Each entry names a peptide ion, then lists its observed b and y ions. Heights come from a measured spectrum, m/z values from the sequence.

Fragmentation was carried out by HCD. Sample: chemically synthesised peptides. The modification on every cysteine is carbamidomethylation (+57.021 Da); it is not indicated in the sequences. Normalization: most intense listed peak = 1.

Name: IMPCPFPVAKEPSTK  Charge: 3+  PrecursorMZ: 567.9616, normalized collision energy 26
147.113 [0.03] = y1
245.132 [0.18] = b2
432.245 [0.06] = y4
478.774 [0.07] = y9(2+)
502.215 [0.06] = b4
552.308 [0.01] = y10(2+)
561.288 [0.01] = y5
600.835 [0.33] = y11(2+)
680.850 [0.10] = y12(2+)
689.383 [0.01] = y6
727.862 [0.01] = b13(2+)
729.376 [1.00] = y13(2+)
760.420 [0.04] = y7
956.541 [0.09] = y9
1200.662 [0.13] = y11

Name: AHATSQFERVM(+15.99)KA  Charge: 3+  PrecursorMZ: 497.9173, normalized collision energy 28
209.103 [0.79] = b2
218.150 [0.08] = y2
280.140 [0.15] = b3
310.681 [0.01] = y5(2+)
365.185 [0.02] = y3
381.188 [0.03] = b4
512.766 [0.03] = y8(2+)
514.749 [0.04] = b9(2+)
556.282 [0.11] = y9(2+)
564.283 [0.05] = b10(2+)
596.279 [0.05] = b6
606.806 [0.27] = y10(2+)
620.355 [0.01] = y5
637.801 [0.10] = b11(2+)
642.324 [1.00] = y11(2+)
701.848 [0.02] = b12(2+)
710.854 [0.05] = y12(2+)
749.397 [0.04] = y6
896.466 [0.05] = y7

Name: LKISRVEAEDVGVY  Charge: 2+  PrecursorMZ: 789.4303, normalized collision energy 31
182.081 [0.28] = y1
242.186 [0.11] = b2
281.150 [0.12] = y2
338.171 [0.03] = y3
355.270 [0.04] = b3
437.239 [0.03] = y4
449.279 [0.02] = b8(2+)
513.801 [0.04] = b9(2+)
571.314 [0.50] = b10(2+)
620.848 [0.24] = b11(2+)
649.359 [1.00] = b12(2+)
697.472 [0.04] = b6
698.893 [0.27] = b13(2+)
826.515 [0.12] = b7
881.389 [0.01] = y8
897.552 [0.08] = b8
1026.594 [0.12] = b9
1141.621 [0.44] = b10
1223.590 [0.04] = y11
1240.690 [0.15] = b11
1297.711 [0.52] = b12
1336.674 [0.09] = y12
1396.779 [0.04] = b13